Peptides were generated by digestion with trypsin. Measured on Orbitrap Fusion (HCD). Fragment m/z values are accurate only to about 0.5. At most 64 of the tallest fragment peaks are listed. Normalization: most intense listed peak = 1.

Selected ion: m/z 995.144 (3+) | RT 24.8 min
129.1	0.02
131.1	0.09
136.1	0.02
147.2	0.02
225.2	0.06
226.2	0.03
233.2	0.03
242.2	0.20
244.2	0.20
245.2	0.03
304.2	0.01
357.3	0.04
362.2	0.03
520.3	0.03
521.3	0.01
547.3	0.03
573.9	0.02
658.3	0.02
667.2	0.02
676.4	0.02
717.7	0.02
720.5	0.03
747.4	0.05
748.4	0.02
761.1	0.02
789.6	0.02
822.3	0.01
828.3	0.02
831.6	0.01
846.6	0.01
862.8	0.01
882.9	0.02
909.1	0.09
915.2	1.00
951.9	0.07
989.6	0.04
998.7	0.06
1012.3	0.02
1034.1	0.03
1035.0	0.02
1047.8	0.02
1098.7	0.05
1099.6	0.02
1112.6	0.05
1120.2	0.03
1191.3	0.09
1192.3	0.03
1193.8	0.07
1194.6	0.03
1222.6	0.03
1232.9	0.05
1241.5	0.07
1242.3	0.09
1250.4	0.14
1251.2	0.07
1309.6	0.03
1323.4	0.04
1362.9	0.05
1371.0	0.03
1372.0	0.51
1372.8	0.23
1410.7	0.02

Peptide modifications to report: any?
Nope.

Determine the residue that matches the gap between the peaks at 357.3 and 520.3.
A gap of 163.0 fits tyrosine (Y), residue mass 163.1.

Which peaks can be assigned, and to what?
244.2 = y2, 357.3 = y3, 520.3 = y4, 720.5 = y6, 1222.6 = y11, 1309.6 = y12, 998.7 = y19++, 1034.1 = y20++, 1098.7 = y21++, 1191.3 = y23++, 1323.4 = y25++, 1372.0 = y26++, 915.2 = y26+++, 242.2 = b2, 129.1 = y1-H2O, 225.2 = b2-NH3, 909.1 = y26-H2O+++ or y26-NH3+++, 136.1 = imm(Y), 521.3 = y4 isotope

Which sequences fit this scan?
LQPYTGKEAPSSKGETSGNESDAEYLPK [firm, 99%]

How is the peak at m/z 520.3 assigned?
The identity of the m/z 520.3 peak is y4: the last 4 residues (YLPK), charge 1+.